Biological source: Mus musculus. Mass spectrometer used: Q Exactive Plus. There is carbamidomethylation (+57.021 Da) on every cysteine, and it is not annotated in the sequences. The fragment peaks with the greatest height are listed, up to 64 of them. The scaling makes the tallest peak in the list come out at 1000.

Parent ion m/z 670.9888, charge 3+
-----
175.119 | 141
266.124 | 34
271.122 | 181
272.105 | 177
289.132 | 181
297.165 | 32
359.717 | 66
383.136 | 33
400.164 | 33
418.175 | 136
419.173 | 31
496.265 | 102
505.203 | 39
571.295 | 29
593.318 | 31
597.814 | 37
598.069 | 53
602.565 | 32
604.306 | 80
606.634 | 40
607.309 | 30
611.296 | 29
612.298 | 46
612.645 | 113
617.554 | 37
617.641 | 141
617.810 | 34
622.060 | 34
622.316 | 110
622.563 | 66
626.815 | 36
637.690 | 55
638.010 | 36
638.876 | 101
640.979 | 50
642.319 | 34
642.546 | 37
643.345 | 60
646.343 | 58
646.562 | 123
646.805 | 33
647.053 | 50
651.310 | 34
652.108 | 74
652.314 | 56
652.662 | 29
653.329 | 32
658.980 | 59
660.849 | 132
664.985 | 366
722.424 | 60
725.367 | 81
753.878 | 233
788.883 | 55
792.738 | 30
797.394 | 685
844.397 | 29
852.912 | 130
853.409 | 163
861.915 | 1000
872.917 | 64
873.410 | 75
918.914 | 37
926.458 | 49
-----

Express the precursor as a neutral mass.
2009.945 Da, i.e. (m/z − 1.00728) × 3.

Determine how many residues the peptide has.
Number of residues: 18.

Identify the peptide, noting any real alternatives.
CKESGELSEGSEKTSARR, very high, 99%

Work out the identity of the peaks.
y1 at 175.119; b2-H2O at 271.122; b2-NH3 at 272.105; b2 at 289.132; y6++ at 359.717; b3-H2O at 400.164; b3 at 418.175; b3 iso1 at 419.173; y9++ at 496.265; b4 at 505.203; y11++ at 604.306; y17+++ at 617.641; y12++ at 660.849; p-H2O+++ at 664.985; y13++ at 725.367; y14++ at 753.878; y15-NH3++ at 788.883; y15++ at 797.394; y16-H2O++ at 852.912; y16-NH3++ at 853.409; y16++ at 861.915; b17++ at 918.914